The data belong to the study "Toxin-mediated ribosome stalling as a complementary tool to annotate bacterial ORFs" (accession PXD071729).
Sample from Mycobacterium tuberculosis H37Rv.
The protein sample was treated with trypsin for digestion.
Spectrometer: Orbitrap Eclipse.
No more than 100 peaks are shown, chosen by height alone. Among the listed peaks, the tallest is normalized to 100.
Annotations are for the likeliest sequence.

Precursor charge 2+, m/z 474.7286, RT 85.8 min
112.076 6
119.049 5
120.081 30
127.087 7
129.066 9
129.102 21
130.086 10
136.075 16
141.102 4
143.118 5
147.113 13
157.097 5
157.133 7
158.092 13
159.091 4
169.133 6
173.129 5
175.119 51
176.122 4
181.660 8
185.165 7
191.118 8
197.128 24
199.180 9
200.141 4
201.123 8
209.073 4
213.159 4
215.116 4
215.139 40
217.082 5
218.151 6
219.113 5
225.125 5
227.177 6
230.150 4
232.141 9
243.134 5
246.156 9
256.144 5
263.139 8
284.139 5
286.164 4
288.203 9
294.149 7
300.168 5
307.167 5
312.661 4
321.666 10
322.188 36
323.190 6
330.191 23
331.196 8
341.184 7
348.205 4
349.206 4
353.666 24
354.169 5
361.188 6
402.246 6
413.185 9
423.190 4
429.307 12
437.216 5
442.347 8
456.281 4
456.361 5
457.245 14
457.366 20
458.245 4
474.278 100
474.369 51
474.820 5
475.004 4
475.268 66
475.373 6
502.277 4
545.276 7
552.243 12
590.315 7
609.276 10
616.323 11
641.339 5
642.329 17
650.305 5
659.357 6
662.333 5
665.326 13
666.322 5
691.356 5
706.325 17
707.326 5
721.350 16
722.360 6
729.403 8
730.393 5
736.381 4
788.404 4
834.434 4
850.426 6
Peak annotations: 147.113 y1, 294.149 y2, 423.190 y3, 609.276 y4, 706.325 y5, 353.666 y5^2, 243.134 b2, 129.102 y1-18, 130.086 y1-17, 230.150 y2-64, 545.276 y4-64, 642.329 y5-64, 321.666 y5-64^2, 225.125 b2-18, 215.139 a2, 159.091 W immonium, 354.169 y5^2 M+1, 707.326 y5 M+1
Interpretation: EIPWEM[+15.9949]K (99%)
Mods: oxidation on M6
Calculated monoisotopic mass: 947.4423 Da
Precursor mass error: +0.4 ppm
Cleavages seen: 5 of 6
Organism: Mycobacterium tuberculosis
Order not fixed by the main ion series: E1-I2